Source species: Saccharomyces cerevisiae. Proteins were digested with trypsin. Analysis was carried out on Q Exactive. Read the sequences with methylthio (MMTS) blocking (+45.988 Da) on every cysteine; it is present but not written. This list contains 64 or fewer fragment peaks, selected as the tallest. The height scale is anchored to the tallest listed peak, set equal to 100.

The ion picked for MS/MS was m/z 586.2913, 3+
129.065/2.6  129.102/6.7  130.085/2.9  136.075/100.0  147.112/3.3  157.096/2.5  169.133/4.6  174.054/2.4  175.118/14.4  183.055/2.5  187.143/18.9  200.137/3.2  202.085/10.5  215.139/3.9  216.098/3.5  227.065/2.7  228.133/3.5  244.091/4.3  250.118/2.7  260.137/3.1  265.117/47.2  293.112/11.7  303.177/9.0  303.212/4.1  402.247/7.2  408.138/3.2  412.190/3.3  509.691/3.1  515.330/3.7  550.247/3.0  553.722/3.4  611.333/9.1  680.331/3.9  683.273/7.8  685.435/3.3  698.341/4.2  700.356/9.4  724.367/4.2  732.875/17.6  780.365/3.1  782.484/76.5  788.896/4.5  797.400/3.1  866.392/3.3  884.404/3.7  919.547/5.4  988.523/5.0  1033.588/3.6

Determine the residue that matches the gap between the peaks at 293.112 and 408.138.
With a residue mass of 115.027, aspartate (D) matches the gap of 115.026.

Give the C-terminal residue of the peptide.
R, arginine.

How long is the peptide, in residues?
The peptide is 16 residues long.

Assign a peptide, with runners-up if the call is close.
YEDQSTNHPVAIVGAR
Confidence: confident

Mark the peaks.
{"imm Y": 136.075, "y8": 782.484, "a2": 265.117, "y14++": 732.875, "y1": 175.118, "b2": 293.112, "y12++": 611.333, "y3": 303.177, "y4": 402.247, "int(VG-CO)": 129.102, "y9": 919.547, "y15-NH3++": 788.896, "int(DQ)": 244.091, "y14-NH3++": 724.367, "y5": 515.330, "y10": 1033.588, "int(VGA)": 228.133, "int(QS)": 216.098, "y7": 685.435, "b3": 408.138, "y15++": 797.400, "int(GA)": 129.065, "int(VG)": 157.096}

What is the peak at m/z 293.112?
The identity of the m/z 293.112 peak is b2: the first 2 residues (YE), charge 1+.

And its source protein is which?
1,3-beta-glucan synthase component GSC2 (GSC2, P40989), residues 1158 to 1173.

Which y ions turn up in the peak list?
y1, y3, y4, y5, y7, y8, y9, y10, y12, y14 and y15.

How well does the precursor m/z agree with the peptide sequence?
That is an error of -1.1 ppm, since the calculated m/z is 586.2919.